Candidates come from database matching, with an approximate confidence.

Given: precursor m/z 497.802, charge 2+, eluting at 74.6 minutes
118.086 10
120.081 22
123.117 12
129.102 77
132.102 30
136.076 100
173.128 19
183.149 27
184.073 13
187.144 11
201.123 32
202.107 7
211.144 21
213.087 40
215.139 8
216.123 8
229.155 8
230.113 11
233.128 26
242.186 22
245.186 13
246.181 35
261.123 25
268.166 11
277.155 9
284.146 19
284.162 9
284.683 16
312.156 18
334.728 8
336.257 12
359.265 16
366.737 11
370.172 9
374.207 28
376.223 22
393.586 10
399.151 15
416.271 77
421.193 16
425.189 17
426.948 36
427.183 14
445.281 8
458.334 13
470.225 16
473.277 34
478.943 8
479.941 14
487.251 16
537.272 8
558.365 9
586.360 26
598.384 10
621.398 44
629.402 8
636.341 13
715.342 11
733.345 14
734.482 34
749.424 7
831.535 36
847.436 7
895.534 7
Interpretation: YPLYVLKV, 99%
PTMs: none; Elemental formula: C51H79N9O11; Calculated monoisotopic mass: 993.5899 Da; Intensity explained: 44%; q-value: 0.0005; Protein match: Carboxypeptidase B2 (CPB2, Q96IY4); Taxon: Homo sapiens; Precursor neutral mass: 993.589 Da
Peak assignments: Y immonium 136.076, y(7)++ 416.271, y(5) 621.398, y(7) 831.535, y(2) 246.181, internal PLYV 473.277, y(6) 734.482, b(3) 374.207, internal PLYVL 586.360, a(2) 233.128, b(2) 261.123, internal LYV 376.223, y(3) 359.265, y(4) 458.334, b(5) 636.341, y(1) 118.086, b(4) 537.272, y(2)-NH3 229.155, b(6) 749.424

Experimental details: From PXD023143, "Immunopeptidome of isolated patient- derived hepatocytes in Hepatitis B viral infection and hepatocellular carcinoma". Sample species: Homo sapiens. Recorded for this sample: extract: HLA-I bound peptides (immunoprecipitation). No enzymatic digestion preceded the measurement of these peptides. The measurements used Orbitrap Fusion Lumos as the mass spectrometer and HCD for fragmentation.